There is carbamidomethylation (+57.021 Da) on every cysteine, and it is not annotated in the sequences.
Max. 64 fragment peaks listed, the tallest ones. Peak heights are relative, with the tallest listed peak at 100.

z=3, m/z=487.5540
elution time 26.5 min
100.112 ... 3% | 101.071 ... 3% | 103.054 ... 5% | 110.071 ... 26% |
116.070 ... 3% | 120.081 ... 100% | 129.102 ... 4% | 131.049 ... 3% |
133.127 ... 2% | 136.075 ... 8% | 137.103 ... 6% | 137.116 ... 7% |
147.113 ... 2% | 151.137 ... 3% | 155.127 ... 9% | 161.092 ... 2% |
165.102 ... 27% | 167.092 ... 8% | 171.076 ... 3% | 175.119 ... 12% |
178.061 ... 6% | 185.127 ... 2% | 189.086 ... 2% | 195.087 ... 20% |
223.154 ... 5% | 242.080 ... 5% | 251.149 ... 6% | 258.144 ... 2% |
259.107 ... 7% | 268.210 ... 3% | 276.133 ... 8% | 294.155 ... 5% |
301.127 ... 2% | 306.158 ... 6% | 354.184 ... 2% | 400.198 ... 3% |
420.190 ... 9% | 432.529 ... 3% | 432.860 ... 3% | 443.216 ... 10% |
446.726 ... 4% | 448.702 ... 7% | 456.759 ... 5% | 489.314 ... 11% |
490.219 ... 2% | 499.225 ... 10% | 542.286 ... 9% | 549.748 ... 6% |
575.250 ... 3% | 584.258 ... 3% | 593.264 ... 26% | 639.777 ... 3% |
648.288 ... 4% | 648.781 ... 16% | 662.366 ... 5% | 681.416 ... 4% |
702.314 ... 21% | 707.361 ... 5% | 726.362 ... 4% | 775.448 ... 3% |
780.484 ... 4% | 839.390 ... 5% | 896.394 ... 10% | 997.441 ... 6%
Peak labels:
175.119 y1
306.158 y2
443.216 y3
542.286 y4
702.314 y5
420.190 y6^2
896.394 y7
448.702 y7^2
997.441 y8
499.225 y8^2
549.748 y9^2
593.264 y10^2
276.133 b2
490.219 y8-H2O^2
584.258 y10-H2O^2
648.288 y11-H2O^2
648.781 y11-NH3^2
259.107 b2-NH3
161.092 int(ST-CO)
167.092 int(GH-CO)
171.076 int(ST-H2O)
189.086 int(ST)
195.087 int(GH)
101.071 imm. Q
110.071 imm. H
120.081 imm. F
Best match: FQSTTGHCVHMR (0.99)
Mods: only the fixed ones; Formula: C60H93N21O18S2; Explained intensity: 64%; Precursor neutral mass: 1459.640 Da

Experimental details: Taxonomy: Homo sapiens. The sample: material: cultured cells; method: SILAC triplex (light, medium, heavy), Q Exactive HCD DDA; mixed cell types: embryonic stem cells, embryonic stem cell-derived MSC, bone marrow-derived MSC; extract: nuclear protein fraction; fraction: 12. Spectra were acquired by HCD fragmentation.